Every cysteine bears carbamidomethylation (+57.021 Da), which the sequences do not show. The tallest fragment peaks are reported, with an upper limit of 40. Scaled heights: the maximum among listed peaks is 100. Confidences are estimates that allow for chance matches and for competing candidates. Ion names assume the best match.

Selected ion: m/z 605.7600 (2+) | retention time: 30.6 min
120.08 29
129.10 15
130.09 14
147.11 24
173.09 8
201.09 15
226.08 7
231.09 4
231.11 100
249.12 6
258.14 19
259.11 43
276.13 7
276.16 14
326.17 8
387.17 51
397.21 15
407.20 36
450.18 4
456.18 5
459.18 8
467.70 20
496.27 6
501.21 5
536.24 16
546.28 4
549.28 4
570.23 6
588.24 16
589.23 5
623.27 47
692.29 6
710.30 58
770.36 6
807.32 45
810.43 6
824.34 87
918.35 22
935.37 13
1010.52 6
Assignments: 147.11: y1 +K, 276.16: y2 +E, 407.20: y3 +M, 536.24: y4 +E, 623.27: y5 +S, 710.30: y6 +S, 824.34: y7 +N, 259.11: b2 +(pyro)-QF, 387.17: b3 +Q, 588.24: b5 +NS, 129.10: y1-18, 130.09: y1-17, 258.14: y2-18, 692.29: y6-18, 807.32: y7-17, 467.70: y8-18^2, 570.23: b5-18, 231.11: a2, 120.08: imm F
Top hit: (pyro)-QFQNSSEMEK
Match probability: 0.90
Not ruled out: none in contention
PTMs: cyclisation to pyroglutamate on the N-terminus
Chemical formula: C50H75N13O20S
Error: +6.8 ppm
Backbone bonds with an ion: 8 of 9
Source protein: C-type lectin domain family 12 member A (CLEC12A, Q5QGZ9)
Protein positions: 11-20

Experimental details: The biological source of the sample is Homo sapiens. Fragmentation technique: HCD.